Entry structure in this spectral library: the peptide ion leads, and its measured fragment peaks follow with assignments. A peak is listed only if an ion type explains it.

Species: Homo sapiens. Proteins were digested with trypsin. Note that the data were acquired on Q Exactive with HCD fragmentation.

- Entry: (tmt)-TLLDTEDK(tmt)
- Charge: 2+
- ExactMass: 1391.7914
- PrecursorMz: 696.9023
(230.170 100) [intact tag],(303.223 12) [a1+],
(331.218 28) [b1+],(376.275 73) [y1+],
(416.307 4) [a2+],(426.291 2) [b2-H2O+],
(444.301 27) [b2+],(491.302 11) [y2+],
(529.392 3) [a3+],(557.387 13) [b3+],
(620.345 5) [y3+],(672.413 38) [b4+],
(687.895 4) [precursor-H2O++],(721.392 26) [y4+],
(836.419 14) [y5+],(949.505 11) [y6+],
(1017.530 9) [b7+]
Confidence: firm

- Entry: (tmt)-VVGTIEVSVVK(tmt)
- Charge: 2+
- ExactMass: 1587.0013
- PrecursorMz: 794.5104
(187.144 15) [internal-TI-CO],(201.124 4) [internal-EV-CO],
(211.108 1) [internal-EV-H2O],(215.139 7) [internal-TI],
(229.119 3) [internal-EV],(230.170 100) [intact tag],
(243.134 3) [internal-IE],(301.244 37) [a1+],
(329.239 61) [b1+],(344.181 2) [internal-TIE],
(376.276 46) [y1+],(400.312 9) [a2+],
(401.203 2) [internal-GTIE],(428.307 27) [b2+],
(457.335 1) [a3+],(475.345 32) [y2+],
(485.329 13) [b3+],(558.382 8) [a4+],
(568.367 5) [b4-H2O+],(574.414 11) [y3+],
(586.377 25) [b4+],(661.446 26) [y4+],
(671.467 5) [a5+],(681.450 5) [b5-H2O+],
(699.462 14) [b5+],(760.513 16) [y5+],
(785.503 11) [precursor-H2O++],(800.511 4) [a6+],
(828.504 35) [b6+],(871.546 2) [y6-H2O+],
(889.557 16) [y6+],(899.578 2) [a7+],
(927.573 18) [b7+],(996.592 10) [b8-H2O+],
(1002.642 7) [y7+],(1014.603 15) [b8+],
(1085.676 3) [y8-H2O+],(1095.659 12) [b9-H2O+],
(1103.688 4) [y8+],(1113.683 4) [b9+],
(1160.709 18) [y9+],(1212.744 6) [b10+],
(1241.764 1) [y10-H2O+],(1259.777 18) [y10+]
Confidence: firm

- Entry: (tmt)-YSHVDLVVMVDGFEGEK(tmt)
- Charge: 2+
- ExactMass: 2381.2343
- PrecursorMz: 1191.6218
(159.076 3) [internal-EG-CO],(187.071 11) [internal-EG],
(230.170 96) [intact tag],(328.186 5) [internal-VDL],
(365.238 9) [a1+],(376.277 41) [y1+],
(393.234 31) [b1+],(480.266 46) [b2+],
(505.319 8) [y2+],(562.341 57) [y3+],
(589.331 35) [a3+],(599.313 9) [b3-H2O+],
(617.325 53) [b3+],(688.396 9) [a4+],
(691.382 21) [y4+],(716.393 28) [b4+],
(831.418 100) [b5+],(895.471 74) [y6+],
(944.504 29) [b6+],(1010.497 17) [y7+],
(1015.581 7) [a7+],(1043.573 49) [b7+],
(1109.573 22) [y8+],(1142.637 23) [b8+],
(1240.605 22) [y9+],(1273.671 7) [b9+],
(1339.680 20) [y10+],(1438.741 8) [y11+],
(1487.781 9) [b11+]
Confidence: firm

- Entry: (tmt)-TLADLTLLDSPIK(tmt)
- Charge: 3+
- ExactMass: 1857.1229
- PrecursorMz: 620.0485
(157.097 2) [internal-SP-CO],(185.092 2) [internal-SP],
(187.144 4) [internal-LT-CO],(197.129 5) [internal-LT-H2O],
(199.181 5) [internal-LL-CO],(201.124 3) [internal-DL-CO],
(203.067 2) [internal-DS],(215.139 4) [internal-LT],
(227.176 4) [internal-LL],(229.118 5) [internal-DL],
(230.170 22) [intact tag],(293.710 12) [y3++],
(316.150 1) [internal-LDS],(331.218 12) [b1+],
(342.202 1) [internal-LLD],(359.251 1) [y1-NH3+],
(376.276 70) [y1+],(416.308 3) [a2+],
(444.302 17) [b2+],(487.343 1) [a3+],
(489.360 28) [y2+],(515.340 21) [b3+],
(586.413 62) [y3+],(630.366 100) [b4+],
(655.433 1) [y4-H2O+],(673.445 36) [y4+],
(715.456 1) [a5+],(743.450 39) [b5+],
(770.462 8) [y5-H2O+],(788.471 22) [y5+],
(816.504 6) [a6+],(826.487 62) [b6-H2O+],
(844.498 48) [b6+],(883.546 4) [y6-H2O+],
(901.553 5) [y6+],(929.586 3) [a7+],
(939.570 11) [b7-H2O+],(957.583 10) [b7+],
(1185.691 1) [b9+],(1186.697 2) [b9+ iso1]
Confidence: firm

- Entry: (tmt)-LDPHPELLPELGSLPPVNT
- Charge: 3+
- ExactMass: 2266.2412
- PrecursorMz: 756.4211
(167.118 2) [internal-PP-CO],(169.134 10) [internal-PV-CO],
(183.149 2) [internal-LP-CO],(195.113 8) [internal-PP],
(197.128 8) [internal-PV],(199.108 9) [internal-PE-CO],
(201.124 2) [internal-SL],(207.124 2) [internal-PH-CO],
(211.144 2) [internal-LP],(216.098 8) [y2-H2O+],
(217.082 6) [y2-NH3+],(227.103 23) [internal-PE],
(230.170 27) [intact tag],(234.108 8) [y2+],
(235.119 11) [internal-PH],(294.181 15) [internal-PPV],
(311.171 8) [internal-PVN],(340.187 21) [internal-PEL],
(343.253 7) [b1+],(346.700 5) [b4++],
(397.209 5) [internal-PELG],(408.224 12) [internal-PPVN],
(430.230 5) [y4+],(453.269 6) [internal-PELL],
(458.281 100) [b2+],(459.747 18) [b6++],
(461.214 9) [internal-PHPE],(484.241 2) [internal-PELGS],
(510.257 5) [y5-NH3+],(516.289 27) [b7++],
(527.282 50) [y5+],(555.333 5) [b3+],
(563.825 2) [b8-H2O++],(572.832 22) [b8++],
(574.299 11) [internal-PHPEL],(664.398 7) [a4+],
(685.880 14) [b10++],(687.381 13) [internal-PHPELL],
(692.392 31) [b4+],(742.418 3) [b11++],
(770.934 2) [b12++],(771.430 2) [b5-H2O+],
(805.442 4) [b13-H2O++],(814.451 4) [b13++],
(890.495 2) [a6+],(918.489 5) [b6+],
(1003.576 4) [a7+],(1031.573 9) [b7+],
(1116.658 5) [a8+],(1144.657 23) [b8+]
Confidence: firm